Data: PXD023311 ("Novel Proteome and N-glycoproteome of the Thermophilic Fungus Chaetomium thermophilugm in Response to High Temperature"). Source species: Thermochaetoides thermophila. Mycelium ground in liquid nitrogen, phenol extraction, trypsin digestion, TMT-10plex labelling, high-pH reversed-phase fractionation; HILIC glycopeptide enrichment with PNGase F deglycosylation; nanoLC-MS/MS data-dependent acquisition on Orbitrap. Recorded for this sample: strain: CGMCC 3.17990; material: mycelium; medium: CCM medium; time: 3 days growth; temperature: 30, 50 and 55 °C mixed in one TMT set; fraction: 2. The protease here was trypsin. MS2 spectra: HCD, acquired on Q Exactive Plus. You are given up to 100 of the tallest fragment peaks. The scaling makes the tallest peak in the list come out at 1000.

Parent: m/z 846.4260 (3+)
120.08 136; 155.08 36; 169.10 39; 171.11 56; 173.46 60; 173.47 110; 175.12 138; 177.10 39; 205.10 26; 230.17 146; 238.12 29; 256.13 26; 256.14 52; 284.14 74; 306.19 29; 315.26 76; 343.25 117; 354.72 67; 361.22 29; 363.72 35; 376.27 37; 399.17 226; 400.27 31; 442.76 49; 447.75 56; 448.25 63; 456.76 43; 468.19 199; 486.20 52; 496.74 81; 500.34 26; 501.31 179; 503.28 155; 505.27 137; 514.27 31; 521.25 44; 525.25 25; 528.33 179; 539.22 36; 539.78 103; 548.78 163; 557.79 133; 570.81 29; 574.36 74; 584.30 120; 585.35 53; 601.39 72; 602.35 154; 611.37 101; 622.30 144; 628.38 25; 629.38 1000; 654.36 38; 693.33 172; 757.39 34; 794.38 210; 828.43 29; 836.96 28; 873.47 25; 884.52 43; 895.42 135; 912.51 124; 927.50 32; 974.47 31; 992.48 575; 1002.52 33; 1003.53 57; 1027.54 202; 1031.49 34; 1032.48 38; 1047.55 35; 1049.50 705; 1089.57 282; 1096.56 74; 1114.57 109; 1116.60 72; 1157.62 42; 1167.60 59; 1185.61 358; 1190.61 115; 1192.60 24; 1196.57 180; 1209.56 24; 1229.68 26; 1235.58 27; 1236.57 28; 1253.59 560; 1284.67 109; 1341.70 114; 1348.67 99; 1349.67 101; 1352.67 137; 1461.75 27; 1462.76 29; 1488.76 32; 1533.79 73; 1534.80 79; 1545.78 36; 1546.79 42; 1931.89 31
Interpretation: [TMT6plex]-LGQTPWDSAVGFGPTTATC[Carbamidomethyl]SVR
Confidence: 99%
Precursor mass error: -0.8 ppm
Share of listed intensity explained: 67%
Cleavages seen: 19 of 21
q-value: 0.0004
Protein match: Uncharacterized protein (CTHT_0057610, G0SCL0)
Organism: Chaetomium thermophilum
Residues whose order the peaks leave open: P5-W6, S20-V21
What each peak is:
175.12,y1
361.22,y3
521.25,y4
622.30,y5
693.33,y6
794.38,y7
895.42,y8
992.48,y9
496.74,y9²⁺
1049.50,y10
525.25,y10²⁺
1196.57,y11
1253.59,y12
1352.67,y13
343.25,b1
400.27,b2
528.33,b3
629.38,b4
912.51,b6
1027.54,b7
1114.57,b8
1185.61,b9
1284.67,b10
1341.70,b11
1488.76,b12
1545.78,b13
974.47,y9-H2O
1031.49,y10-H2O
1032.48,y10-NH3
1235.58,y12-H2O
1236.57,y12-NH3
611.37,b4-H2O
1096.56,b8-H2O
1167.60,b9-H2O
315.26,a1
500.34,a3
601.39,a4
884.52,a6
1157.62,a9
155.08,int GP
171.11,int AV
177.10,int GF-CO
205.10,int GF
238.12,int GPT-H2O
256.13,int GPT
256.14,int PW-CO
284.14,int PW
399.17,int PWD
486.20,int PWDS
120.08,F immonium
230.17,whole tag
1546.79,b13 iso1